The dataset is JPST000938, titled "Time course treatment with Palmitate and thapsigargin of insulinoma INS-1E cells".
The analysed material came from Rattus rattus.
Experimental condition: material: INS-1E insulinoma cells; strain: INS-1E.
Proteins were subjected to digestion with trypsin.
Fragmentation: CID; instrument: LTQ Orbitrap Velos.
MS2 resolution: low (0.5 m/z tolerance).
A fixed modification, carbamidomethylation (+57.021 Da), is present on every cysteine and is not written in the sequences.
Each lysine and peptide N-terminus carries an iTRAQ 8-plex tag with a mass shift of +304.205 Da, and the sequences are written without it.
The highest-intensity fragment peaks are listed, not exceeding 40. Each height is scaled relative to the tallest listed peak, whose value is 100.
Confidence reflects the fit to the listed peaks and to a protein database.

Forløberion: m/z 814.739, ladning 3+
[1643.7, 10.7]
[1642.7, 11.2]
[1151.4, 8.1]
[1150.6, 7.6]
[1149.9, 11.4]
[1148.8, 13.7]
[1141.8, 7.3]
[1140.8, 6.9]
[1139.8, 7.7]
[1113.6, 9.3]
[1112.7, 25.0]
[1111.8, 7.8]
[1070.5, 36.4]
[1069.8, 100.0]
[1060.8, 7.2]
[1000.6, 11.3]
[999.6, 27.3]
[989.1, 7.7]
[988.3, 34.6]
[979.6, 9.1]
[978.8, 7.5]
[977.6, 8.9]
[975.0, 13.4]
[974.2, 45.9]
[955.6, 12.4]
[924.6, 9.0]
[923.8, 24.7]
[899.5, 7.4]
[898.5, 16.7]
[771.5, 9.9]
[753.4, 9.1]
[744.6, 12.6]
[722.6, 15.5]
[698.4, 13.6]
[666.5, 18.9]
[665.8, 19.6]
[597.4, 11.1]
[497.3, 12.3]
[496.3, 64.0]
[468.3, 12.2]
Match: no reliable match
Observed mass: 2441.195 Da